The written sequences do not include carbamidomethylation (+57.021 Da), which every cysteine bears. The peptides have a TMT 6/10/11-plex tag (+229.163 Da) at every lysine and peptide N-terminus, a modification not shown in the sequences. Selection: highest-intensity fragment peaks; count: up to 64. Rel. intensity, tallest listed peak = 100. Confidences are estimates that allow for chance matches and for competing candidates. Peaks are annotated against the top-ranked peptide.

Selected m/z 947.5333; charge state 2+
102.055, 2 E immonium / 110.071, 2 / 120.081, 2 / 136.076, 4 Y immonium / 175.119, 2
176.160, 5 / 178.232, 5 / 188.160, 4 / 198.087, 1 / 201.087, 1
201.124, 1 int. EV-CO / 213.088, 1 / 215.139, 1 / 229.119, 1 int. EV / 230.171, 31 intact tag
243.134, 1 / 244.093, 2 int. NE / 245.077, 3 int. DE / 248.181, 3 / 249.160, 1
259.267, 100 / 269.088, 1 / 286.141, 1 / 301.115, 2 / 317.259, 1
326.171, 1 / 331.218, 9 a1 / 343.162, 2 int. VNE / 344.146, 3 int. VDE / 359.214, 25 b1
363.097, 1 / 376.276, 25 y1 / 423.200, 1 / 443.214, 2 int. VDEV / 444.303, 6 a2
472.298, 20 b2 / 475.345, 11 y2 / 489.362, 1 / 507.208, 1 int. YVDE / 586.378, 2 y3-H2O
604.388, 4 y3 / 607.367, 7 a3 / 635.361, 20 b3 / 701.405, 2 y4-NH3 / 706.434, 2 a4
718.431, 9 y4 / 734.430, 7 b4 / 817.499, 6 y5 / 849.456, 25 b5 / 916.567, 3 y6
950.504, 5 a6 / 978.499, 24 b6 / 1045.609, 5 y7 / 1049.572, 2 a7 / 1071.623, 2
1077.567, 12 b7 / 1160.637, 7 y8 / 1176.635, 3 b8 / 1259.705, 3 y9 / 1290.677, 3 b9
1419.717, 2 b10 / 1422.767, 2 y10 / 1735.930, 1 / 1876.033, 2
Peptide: ELYVDEVVNEVK [0.99]
Calculated monoisotopic mass: 1893.0501 Da
Mass error: +1.0 ppm
Source protein: GTP pyrophosphokinase (relA, O54408)
Location: 215-226
Observed mass: 1893.052 Da
Stretches of unproven order: none

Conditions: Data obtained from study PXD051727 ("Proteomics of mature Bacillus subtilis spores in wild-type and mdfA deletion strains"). Taxonomy: Bacillus subtilis PY79. Sample conditions: strain: PY79; material: mature spores; extract: high pH reversed-phase peptide fraction; fraction: 1. Proteins were subjected to digestion with trypsin. The measurements were made on Orbitrap Fusion.